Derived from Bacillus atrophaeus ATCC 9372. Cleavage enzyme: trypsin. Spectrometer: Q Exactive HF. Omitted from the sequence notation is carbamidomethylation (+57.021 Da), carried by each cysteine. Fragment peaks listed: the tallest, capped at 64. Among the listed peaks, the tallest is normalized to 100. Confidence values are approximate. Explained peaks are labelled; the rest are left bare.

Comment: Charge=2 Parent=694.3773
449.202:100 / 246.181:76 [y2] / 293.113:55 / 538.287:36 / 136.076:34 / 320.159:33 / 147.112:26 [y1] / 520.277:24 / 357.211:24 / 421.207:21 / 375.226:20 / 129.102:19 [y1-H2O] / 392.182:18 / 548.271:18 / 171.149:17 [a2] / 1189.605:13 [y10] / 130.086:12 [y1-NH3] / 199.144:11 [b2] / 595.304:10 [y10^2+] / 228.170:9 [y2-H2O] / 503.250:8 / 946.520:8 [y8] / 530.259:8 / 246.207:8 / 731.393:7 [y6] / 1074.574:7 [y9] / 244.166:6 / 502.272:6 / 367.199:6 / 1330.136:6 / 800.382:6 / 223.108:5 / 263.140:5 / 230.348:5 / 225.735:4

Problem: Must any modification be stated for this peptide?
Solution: No reportable modification.

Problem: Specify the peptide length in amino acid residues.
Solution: The peptide has 12 residues.

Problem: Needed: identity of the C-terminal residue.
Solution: Lysine, i.e. K.

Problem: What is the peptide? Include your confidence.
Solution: VVDQSKNEELVK
Assignment confidence: confident, 98%
Also possible: -